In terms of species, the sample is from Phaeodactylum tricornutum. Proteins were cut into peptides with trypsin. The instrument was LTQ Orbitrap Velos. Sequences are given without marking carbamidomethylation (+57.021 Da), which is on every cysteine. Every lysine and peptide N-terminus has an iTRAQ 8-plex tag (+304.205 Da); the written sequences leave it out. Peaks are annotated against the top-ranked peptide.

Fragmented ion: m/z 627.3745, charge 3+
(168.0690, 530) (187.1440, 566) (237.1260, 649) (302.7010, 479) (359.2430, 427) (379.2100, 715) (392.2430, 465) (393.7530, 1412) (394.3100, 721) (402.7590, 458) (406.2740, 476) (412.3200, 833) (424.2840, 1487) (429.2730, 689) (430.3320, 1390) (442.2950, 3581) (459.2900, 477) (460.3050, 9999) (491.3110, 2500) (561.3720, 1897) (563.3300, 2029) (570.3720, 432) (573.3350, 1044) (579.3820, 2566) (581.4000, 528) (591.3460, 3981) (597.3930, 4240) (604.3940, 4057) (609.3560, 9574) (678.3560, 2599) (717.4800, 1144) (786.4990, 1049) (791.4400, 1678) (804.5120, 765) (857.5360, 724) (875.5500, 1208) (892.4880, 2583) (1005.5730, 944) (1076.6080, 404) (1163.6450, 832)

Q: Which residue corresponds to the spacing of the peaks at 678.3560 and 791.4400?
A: It works out to 113.0840, which fits leucine or isoleucine (L/I) (residue mass 113.0841).

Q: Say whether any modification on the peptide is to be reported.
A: No modification to report.

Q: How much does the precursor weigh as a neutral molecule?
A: 1879.102 Da, the result of (m/z minus 1.00728) times 3.

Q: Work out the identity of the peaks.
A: 379.2100 (y_3 +FGR); 563.3300 (y_5 +AL); 678.3560 (y_6 +D); 791.4400 (y_7 +L); 892.4880 (y_8 +T); 1005.5730 (y_9 +L); 1076.6080 (y_10 +A); 1163.6450 (y_11 +S); 392.2430 (b_1 +S); 491.3110 (b_2 +V); 604.3940 (b_3 +L); 717.4800 (b_4 +I); 804.5120 (b_5 +S); 875.5500 (b_6 +A); 786.4990 (b_5-H2O); 857.5360 (b_6-H2O)

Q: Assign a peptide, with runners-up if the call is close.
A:
1. SVLISALTLDALFGR [secure, 99%]

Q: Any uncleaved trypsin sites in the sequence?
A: There are none.

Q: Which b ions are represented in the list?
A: b1, b2, b3, b4, b5 and b6.